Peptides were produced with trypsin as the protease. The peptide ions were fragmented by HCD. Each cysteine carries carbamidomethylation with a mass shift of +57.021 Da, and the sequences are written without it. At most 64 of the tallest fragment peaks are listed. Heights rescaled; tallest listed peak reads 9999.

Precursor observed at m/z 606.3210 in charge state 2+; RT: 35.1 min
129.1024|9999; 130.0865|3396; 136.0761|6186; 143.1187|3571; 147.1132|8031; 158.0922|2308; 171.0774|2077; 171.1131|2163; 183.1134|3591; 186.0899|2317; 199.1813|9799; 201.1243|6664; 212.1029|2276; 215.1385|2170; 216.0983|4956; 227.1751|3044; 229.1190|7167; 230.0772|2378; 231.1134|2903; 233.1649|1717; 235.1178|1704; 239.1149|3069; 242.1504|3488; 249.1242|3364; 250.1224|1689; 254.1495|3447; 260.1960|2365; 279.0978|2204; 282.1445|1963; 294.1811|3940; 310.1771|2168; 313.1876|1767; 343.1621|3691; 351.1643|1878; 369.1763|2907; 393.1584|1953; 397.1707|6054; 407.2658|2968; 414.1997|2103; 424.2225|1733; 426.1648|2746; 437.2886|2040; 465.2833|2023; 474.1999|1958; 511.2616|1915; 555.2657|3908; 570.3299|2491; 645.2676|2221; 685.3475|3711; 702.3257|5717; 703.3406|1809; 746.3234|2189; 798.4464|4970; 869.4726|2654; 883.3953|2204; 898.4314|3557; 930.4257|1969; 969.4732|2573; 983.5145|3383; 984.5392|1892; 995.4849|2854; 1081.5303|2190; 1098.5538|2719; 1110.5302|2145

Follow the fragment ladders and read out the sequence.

Neutral precursor mass: 1210.627 Da, from m/z 606.3210 at charge 2+.

The y ions, taken from the C-terminus, build up from water plus a proton (19.018):
y1 147.1132: +128.0954 = K
y2 260.1960: +113.0828 = L/I
y3 407.2658: +147.0698 = F
y4 570.3299: +163.0641 = Y
y5 685.3475: +115.0176 = D
y6 798.4464: +113.0989 = L/I
y7 869.4726: +71.0262 = A
y8 983.5145: +114.0419 = N
y9 1098.5538: +115.0393 = D
Last y ion to whole peptide (MH+): 113.08 = L/I

b fragments, read from the N-terminus, starting with one proton (1.007):
b2 229.1190: +228.1117 = a gap that fits D + L/I, or E + V, or M + P (order open)
b3 343.1621: +114.0431 = N
b4 414.1997: +71.0376 = A

LDNAIDYFIK is the matched peptide, and its calculated mass is 1210.623 Da. The steps do not tell L from I, so the letters chosen there are not shown by the ladders.

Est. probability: 99%
Assigned peaks: 129.1024 -> y1-18; 130.0865 -> y1-17; 136.0761 -> imm. Y; 147.1132 -> y1; 201.1243 -> a2; 229.1190 -> b2; 260.1960 -> y2; 343.1621 -> b3; 397.1707 -> b4-17; 407.2658 -> y3; 414.1997 -> b4; 424.2225 -> internal-YFI; 426.1648 -> internal-DYF; 570.3299 -> y4; 685.3475 -> y5; 798.4464 -> y6; 869.4726 -> y7; 983.5145 -> y8; 1081.5303 -> y9-17; 1098.5538 -> y9